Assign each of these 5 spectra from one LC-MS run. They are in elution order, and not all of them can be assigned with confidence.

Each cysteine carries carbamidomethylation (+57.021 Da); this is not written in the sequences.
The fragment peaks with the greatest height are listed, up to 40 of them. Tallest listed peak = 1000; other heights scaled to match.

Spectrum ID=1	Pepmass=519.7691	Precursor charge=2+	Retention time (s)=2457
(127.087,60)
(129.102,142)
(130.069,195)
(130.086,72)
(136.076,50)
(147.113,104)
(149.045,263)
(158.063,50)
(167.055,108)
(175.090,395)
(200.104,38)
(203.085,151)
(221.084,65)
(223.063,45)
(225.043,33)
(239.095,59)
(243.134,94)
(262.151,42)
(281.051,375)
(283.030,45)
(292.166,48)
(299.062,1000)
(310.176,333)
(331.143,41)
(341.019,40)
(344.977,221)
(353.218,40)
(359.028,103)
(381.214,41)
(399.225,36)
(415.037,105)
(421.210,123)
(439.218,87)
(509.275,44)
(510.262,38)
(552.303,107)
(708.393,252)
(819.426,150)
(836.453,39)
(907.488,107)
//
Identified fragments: 147.113 (y1+), 310.176 (y2+), 439.218 (y3+), 552.303 (y4+), 708.393 (y6+), 836.453 (y7+), 907.488 (y8+), 203.085 (b2+), 331.143 (b3+), 129.102 (y1-H2O+), 130.086 (y1-NH3+), 292.166 (y2-H2O+), 421.210 (y3-H2O+), 819.426 (y7-NH3+), 175.090 (a2+), 399.225 (internal GVLE), 136.076 (imm. Y)
Assignment: MAQGVLEYK
Conf.: 0.50
Alternatives: MAQGVIEYK, 0.50
Leucine and isoleucine cannot be told apart here.

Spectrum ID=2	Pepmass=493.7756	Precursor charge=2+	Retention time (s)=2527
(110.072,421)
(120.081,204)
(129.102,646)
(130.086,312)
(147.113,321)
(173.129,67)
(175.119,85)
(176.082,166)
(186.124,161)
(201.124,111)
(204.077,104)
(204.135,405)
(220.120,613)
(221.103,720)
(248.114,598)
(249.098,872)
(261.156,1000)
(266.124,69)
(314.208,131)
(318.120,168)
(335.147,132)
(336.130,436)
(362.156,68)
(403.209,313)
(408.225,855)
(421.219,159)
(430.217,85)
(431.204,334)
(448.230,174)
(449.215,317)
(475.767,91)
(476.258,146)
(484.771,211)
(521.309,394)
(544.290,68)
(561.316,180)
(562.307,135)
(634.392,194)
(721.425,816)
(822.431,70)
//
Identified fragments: 147.113 (y1+), 204.135 (y2+), 261.156 (y3+), 408.225 (y4+), 521.309 (y5+), 634.392 (y6+), 721.425 (y7+), 266.124 (b2+), 129.102 (y1-H2O+), 130.086 (y1-NH3+), 186.124 (y2-H2O+), 248.114 (b2-H2O+), 249.098 (b2-NH3+), 335.147 (b3-H2O+), 336.130 (b3-NH3+), 448.230 (b4-H2O+), 449.215 (b4-NH3+), 561.316 (b5-H2O+), 822.431 (b8-H2O+), 484.771 (parent-H2O++), 173.129 (internal SL-CO), 201.124 (internal SL), 314.208 (internal SLL), 110.072 (imm. H), 120.081 (imm. F)
Assignment: QHSLLFGGK
Conf.: 0.99
Formula: C45H71N13O12; Precursor mass error: +2.2 ppm; Intensity explained: 74%; Backbone bonds with an ion: 7 of 8

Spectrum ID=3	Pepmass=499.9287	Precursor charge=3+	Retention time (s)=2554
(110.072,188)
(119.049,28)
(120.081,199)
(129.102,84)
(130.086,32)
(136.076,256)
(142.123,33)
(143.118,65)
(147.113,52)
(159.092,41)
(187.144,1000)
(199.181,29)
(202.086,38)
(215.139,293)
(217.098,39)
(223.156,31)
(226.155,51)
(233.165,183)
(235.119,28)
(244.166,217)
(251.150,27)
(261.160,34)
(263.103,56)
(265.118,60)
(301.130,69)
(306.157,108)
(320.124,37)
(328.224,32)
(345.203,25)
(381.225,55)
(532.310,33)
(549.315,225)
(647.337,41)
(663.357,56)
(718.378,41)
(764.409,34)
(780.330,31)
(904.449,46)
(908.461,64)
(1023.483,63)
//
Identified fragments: 147.113 (y1+), 244.166 (y2+), 381.225 (y3+), 549.315 (y5+), 663.357 (y6+), 764.409 (y7+), 908.461 (y9+), 1023.483 (y10+), 215.139 (b2+), 328.224 (b3+), 647.337 (b6+), 129.102 (y1-H2O+), 130.086 (y1-NH3+), 226.155 (y2-H2O+), 187.144 (a2+), 233.165 (internal IF-CO), 235.119 (internal HP), 261.160 (internal IF), 263.103 (internal FD), 306.157 (internal PAH), 320.124 (internal FDG), 110.072 (imm. H), 120.081 (imm. F)
Assignment: TLIFDGSTNPAHPK
Conf.: 0.99
Formula: C67H104N18O21; Precursor mass error: +1.3 ppm; Intensity explained: 78%; Backbone bonds with an ion: 11 of 13

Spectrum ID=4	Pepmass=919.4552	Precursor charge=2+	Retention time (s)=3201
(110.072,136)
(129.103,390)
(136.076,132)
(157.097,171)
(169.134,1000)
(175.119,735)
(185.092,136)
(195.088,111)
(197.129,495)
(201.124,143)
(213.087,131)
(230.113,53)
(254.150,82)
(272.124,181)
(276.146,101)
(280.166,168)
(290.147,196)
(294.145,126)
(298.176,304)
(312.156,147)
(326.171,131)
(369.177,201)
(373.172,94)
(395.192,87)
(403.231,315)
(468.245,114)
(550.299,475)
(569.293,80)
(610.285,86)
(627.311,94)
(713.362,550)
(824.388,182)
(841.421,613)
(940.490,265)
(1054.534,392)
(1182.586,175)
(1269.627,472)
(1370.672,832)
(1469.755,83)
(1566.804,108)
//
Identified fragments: 175.119 (y1+), 290.147 (y2+), 403.231 (y3+), 550.299 (y4+), 713.362 (y5+), 841.421 (y6+), 940.490 (y7+), 1054.534 (y8+), 1182.586 (y9+), 1269.627 (y10+), 1370.672 (y11+), 1566.804 (y13+), 157.097 (b2+), 272.124 (b3+), 369.177 (b4+), 468.245 (b5+), 569.293 (b6+), 824.388 (y6-NH3+), 129.103 (a2+), 169.134 (internal PV-CO), 185.092 (internal DP-CO), 197.129 (internal PV), 201.124 (internal VT), 213.087 (internal DP), 280.166 (internal PVT-H2O), 298.176 (internal PVT), 312.156 (internal VDP), 627.311 (internal PVTSQN), 136.076 (imm. Y)
Assignment: GVDPVTSQNVQYFLDR
Conf.: 0.99
Formula: C81H124N22O27; Precursor mass error: -2.6 ppm; Intensity explained: 89%; Backbone bonds with an ion: 14 of 15

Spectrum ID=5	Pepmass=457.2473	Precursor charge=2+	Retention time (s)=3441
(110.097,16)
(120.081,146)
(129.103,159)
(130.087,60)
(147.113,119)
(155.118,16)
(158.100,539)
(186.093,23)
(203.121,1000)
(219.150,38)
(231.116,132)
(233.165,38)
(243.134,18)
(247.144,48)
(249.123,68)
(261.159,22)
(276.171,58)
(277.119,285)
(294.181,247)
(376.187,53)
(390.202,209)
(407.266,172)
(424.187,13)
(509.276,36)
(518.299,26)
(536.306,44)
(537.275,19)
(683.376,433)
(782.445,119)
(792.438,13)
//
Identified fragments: 147.113 (y1+), 294.181 (y2+), 407.266 (y3+), 536.306 (y4+), 683.376 (y5+), 782.445 (y6+), 231.116 (b2+), 129.103 (y1-H2O+), 130.087 (y1-NH3+), 276.171 (y2-H2O+), 518.299 (y4-H2O+), 203.121 (a2+), 219.150 (internal VF-CO), 233.165 (internal LF-CO), 243.134 (internal EL), 247.144 (internal VF), 249.123 (internal FE-CO), 261.159 (internal LF), 277.119 (internal FE), 376.187 (internal VFE), 390.202 (internal FEL), 537.275 (internal FELF), 120.081 (imm. F)
Assignment: MVFELFK
Conf.: 0.99
Formula: C45H68N8O10S; Precursor mass error: +2.3 ppm; Intensity explained: 84%; Backbone bonds with an ion: 6 of 6

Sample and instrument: The analysed material came from Homo sapiens. Fragmentation type: HCD.